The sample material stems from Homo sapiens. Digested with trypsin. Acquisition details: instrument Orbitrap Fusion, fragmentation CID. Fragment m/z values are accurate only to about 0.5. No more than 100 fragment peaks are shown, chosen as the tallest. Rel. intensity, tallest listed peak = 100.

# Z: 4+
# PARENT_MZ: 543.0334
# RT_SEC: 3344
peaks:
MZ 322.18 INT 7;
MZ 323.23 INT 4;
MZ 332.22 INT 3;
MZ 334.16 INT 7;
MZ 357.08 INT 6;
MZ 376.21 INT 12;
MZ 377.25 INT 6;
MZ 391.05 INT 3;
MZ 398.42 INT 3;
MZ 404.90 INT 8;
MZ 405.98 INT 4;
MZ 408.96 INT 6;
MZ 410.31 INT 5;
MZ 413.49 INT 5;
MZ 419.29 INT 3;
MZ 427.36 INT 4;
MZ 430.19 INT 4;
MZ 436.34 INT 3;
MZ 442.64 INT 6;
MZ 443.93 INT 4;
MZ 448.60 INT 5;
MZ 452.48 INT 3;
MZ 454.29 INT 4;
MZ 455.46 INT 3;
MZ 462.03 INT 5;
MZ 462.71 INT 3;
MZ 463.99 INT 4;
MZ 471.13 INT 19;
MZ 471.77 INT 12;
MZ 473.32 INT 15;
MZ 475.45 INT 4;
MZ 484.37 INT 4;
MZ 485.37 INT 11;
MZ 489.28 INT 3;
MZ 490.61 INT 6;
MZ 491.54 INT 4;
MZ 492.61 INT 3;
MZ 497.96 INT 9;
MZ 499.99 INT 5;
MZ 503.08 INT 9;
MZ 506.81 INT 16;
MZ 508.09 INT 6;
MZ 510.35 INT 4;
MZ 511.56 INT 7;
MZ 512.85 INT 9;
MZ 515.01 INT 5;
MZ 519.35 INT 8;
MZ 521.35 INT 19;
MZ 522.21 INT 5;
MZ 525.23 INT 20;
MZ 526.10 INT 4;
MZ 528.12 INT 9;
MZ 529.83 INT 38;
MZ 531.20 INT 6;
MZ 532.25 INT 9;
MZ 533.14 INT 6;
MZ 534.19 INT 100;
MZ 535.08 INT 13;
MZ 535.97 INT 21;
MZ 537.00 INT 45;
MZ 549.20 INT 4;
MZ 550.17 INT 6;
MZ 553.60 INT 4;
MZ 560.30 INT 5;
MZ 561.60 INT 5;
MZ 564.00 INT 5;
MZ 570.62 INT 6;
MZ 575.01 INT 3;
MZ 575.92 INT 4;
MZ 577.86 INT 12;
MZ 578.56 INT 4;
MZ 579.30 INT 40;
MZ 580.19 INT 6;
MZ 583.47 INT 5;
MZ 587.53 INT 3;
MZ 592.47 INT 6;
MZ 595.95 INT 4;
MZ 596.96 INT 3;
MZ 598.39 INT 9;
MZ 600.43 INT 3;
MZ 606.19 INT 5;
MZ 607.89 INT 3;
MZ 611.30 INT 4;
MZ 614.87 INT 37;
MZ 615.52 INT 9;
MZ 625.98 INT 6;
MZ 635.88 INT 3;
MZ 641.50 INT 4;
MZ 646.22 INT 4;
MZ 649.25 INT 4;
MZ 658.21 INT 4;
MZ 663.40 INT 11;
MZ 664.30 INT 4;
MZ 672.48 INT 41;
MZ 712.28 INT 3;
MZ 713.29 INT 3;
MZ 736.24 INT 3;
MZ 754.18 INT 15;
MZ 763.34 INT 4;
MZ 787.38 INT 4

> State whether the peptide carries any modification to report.
Yes: a TMT 6/10/11-plex tag on K17.

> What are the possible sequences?
QHAVINYDASTDEHLVK[+229.1629]
Conf.: 0.99

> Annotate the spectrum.
376.21 = y1+; 471.13 = b8++; 485.37 = y6++; 497.96 = b9-H2O++; 503.08 = y11+++; 506.81 = b9++; 521.35 = a5+; 528.12 = b14+++; 532.25 = b5-NH3+; 535.97 = y7++; 579.30 = y8++; 614.87 = y9++; 663.40 = b6+; 664.30 = b6+ 13C; 672.48 = y10++; 754.18 = y11++

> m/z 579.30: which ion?
For m/z 579.30, the assignment is y8++: the last 8 residues (STDEHLVK), charge 2+.

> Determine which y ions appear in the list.
y1, y6, y7, y8, y9, y10 and y11.

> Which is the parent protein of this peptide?
Centrosomal protein of 170 kDa (CEP170, Q5SW79), residues 42 to 58.